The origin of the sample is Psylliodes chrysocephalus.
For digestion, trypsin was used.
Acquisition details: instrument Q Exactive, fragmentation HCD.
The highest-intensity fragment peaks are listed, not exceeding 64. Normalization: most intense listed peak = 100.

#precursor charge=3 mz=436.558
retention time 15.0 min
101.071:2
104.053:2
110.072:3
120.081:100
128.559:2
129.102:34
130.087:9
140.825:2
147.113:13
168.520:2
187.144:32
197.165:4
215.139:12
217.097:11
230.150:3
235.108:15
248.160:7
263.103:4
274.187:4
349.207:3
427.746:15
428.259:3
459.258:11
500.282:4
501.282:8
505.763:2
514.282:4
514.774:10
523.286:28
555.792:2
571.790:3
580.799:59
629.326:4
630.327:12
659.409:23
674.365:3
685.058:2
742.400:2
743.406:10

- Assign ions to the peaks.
  imm(Q) (101.071); imm(F) (120.081); y1-H2O (129.102); y1-NH3 (130.087); y1 (147.113); y2-H2O (230.150); a2 (235.108); y2 (248.160); b2 (263.103); y3 (349.207); y8^2 (459.258); y9-H2O^2 (514.282); y9-NH3^2 (514.774); y9^2 (523.286); y10-H2O^2 (571.790); y10^2 (580.799); y6 (674.365)

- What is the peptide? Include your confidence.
    FDQSRPVETTK: very high